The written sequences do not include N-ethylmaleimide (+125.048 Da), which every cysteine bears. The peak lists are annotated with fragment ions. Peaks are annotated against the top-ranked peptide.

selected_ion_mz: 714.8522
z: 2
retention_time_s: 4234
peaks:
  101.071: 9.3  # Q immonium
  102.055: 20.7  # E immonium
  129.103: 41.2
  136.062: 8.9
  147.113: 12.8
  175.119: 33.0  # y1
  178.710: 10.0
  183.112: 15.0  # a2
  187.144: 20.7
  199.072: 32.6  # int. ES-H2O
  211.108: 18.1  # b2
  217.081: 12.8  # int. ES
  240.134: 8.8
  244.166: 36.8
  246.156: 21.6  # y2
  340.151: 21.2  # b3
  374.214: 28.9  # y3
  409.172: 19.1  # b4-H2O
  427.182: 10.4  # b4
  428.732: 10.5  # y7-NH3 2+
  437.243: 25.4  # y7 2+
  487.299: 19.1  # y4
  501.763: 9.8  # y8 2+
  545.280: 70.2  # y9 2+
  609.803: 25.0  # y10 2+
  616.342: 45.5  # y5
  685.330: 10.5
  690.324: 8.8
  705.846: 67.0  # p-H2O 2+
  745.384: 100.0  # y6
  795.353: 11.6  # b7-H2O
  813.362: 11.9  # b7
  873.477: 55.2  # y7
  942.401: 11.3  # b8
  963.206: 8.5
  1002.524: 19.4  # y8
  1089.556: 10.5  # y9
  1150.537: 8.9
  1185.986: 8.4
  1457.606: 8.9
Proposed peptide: [Gln->pyro-Glu]-QVESEKEELQAR
Reliability: firm, 99%
Competing matches: none
Modifications: cyclisation to pyroglutamate on the N-terminus
Calculated mass: 1427.6892 Da
Backbone bonds with an ion: 10 of 11
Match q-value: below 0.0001
Precursor neutral mass: 1427.690 Da

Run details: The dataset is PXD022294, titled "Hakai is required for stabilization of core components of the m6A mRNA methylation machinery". This one is from Drosophila melanogaster. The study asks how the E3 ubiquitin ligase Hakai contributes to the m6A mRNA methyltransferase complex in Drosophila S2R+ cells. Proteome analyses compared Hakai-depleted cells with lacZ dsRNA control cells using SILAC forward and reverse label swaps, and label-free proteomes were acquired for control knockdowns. Conditions of this sample: strain: S2R+; material: cells; genotype: control knockdown (lacZ dsRNA). Protease: trypsin. The spectra come from Q Exactive Plus, and fragmentation was by HCD.